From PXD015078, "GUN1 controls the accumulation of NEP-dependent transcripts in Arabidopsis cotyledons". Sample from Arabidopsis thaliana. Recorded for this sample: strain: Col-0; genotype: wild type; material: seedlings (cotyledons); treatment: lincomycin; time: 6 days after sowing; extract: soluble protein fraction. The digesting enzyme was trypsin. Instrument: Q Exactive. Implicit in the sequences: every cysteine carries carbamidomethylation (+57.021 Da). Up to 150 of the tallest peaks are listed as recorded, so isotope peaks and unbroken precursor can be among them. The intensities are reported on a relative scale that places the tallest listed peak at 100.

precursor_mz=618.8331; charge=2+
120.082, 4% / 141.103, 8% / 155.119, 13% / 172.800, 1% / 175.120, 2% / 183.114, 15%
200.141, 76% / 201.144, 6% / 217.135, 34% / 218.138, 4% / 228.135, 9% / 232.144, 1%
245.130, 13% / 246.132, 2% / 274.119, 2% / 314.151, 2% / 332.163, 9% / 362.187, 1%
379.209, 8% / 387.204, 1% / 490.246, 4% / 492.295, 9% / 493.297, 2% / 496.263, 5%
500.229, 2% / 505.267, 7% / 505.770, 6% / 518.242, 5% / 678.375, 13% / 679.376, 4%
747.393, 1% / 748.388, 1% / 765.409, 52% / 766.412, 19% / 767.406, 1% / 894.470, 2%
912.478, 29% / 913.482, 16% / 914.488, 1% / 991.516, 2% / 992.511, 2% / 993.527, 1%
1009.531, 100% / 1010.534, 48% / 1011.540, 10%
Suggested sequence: NIPFSWIFGR - firm, 99%
Theoretical neutral mass: 1235.6451 Da
Precursor error: +5.3 ppm
Matched intensity: 92%
Bonds covered: 8 of 9
Precursor neutral mass: 1235.652 Da
Residues the ladder does not order: N1-I2
Peak annotations: y8 (1009.531); a2 (200.141); y6 (765.409); y8 iso1 (1010.534); int. PF-CO (217.135); y7 (912.478); y6 iso1 (766.412); y7 iso1 (913.482); int. PF (245.130); y5 (678.375); y8 iso2 (1011.540); y4 (492.295); b2 (228.135); int. PFS (332.163); y3 (379.209); y8^2+ (505.267); a2 iso1 (201.144); y8^2+ iso1 (505.770); y8-H2O^2+ (496.263); int. PFSW (518.242); F immonium (120.082); y5 iso1 (679.376); int. PF-CO iso1 (218.138); y1 (175.120); y7-H2O (894.470); y8-H2O (991.516); y8-H2O iso1 (992.511); int. SW (274.119); y4 iso1 (493.297); int. PFS-H2O (314.151); int. PF iso1 (246.132); int. SWI (387.204); y7 iso2 (914.488); y3-NH3 (362.187); y2 (232.144); y6-NH3 (748.388); y6-H2O (747.393)